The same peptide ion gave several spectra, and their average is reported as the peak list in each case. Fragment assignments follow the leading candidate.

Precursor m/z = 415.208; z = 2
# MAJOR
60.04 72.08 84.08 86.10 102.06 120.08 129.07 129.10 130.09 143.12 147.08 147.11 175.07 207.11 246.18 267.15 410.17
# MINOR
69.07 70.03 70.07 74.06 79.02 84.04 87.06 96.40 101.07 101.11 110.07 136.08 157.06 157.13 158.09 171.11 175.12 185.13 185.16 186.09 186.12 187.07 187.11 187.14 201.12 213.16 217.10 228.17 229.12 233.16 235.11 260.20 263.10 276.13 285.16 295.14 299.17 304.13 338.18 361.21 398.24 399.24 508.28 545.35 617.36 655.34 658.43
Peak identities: 147.11 y1 +K, 246.18 y2 +V, 361.21 y3 +D, 508.28 y4 +F, 655.34 y5 +F, 175.07 b2 +SS, 129.10 y1-H2O, 130.09 y1-NH3, 228.17 y2-H2O, 157.06 b2-H2O, 304.13 b3-H2O, 60.04 a1, 147.08 a2, 207.11 int SF-CO, 217.10 int SF-H2O, 235.11 int SF, 263.10 int FD, 267.15 int FF-CO, 295.14 int FF, 410.17 int FFD, 72.08 imm. V, 84.08 imm. K-NH3, 101.11 imm. K, 120.08 imm. F
Peptide candidates:
- SSFFDVK, confident, 99%
Mods: none; Intensity explained: 69%; Cleavages seen: 5 of 6

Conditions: The sample was taken from Escherichia coli. The method of fragmentation was HCD.